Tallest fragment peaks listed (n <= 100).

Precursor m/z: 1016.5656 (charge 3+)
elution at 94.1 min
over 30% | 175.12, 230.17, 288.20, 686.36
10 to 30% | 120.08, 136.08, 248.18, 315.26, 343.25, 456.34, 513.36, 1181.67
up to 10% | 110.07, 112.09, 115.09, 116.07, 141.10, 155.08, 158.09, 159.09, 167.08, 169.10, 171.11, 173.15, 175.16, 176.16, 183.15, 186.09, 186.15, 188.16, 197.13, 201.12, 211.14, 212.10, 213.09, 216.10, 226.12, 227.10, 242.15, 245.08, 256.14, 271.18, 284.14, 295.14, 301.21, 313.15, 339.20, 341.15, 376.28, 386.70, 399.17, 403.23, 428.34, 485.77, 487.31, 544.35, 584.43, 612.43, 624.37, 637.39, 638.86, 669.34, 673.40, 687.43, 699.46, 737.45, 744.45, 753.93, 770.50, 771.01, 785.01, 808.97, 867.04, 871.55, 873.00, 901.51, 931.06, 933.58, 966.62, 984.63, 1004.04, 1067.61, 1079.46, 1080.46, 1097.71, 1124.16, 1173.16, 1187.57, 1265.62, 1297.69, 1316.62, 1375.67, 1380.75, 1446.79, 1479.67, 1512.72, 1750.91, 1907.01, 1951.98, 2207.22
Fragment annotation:
y1 +R	175.12
y2 +I	288.20
y3 +D	403.23
y5 +PW	686.36
y10	1187.57
y11 +E	1316.62
y12 +Y	1479.67
b1 +[TMT6plex]-L	343.25
b2 +L	456.34
b3 +G	513.36
b4 +V	612.43
b5 +S	699.46
b6 +A	770.50
b7 +T	871.55
b8 +L	984.63
b9 +I	1097.71
b11^2+ +NK[TMT6plex]	785.01
b13^2+ +YE	931.06
b16^2+ +GSE	1067.61
b17^2+ +I	1124.16
b18^2+ +D	1181.67
b21^2+ +PWD	1380.75
y1-NH3	158.09
y2-NH3	271.18
y5-NH3	669.34
b8-H2O	966.62
b18-NH3^2+	1173.16
a1	315.26
a2	428.34
a4	584.43
int(LG)	171.11
int(DP)	213.09
int(PW-CO)	256.14
int(PW)	284.14
int(DPW)	399.17
immonium R-NH3	112.09
immonium Y	136.08
immonium W	159.09
tag ion	230.17
Matches: {"[TMT6plex]-LLGVSATLINK[TMT6plex]YEGSEIDPWDIR": "99%"}
Theoretical neutral mass: 3046.6745 Da; Precursor mass error: +0.2 ppm; Matched intensity: 68%; Measured neutral mass: 3046.675 Da; Order taken from the database: N10-K11, G14-E16, P19-W20

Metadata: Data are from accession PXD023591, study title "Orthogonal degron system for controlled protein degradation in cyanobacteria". Derived from Synechococcus elongatus PCC 7942 = FACHB-805. Sample conditions: strain: PCC 7942; method: TMT labelling, nanoLC-MS/MS Q Exactive HF-X, HCD DDA; mixed conditions: uninduced, 2 h induced, 4 h induced degron system (3 replicates each). Enzyme: trypsin.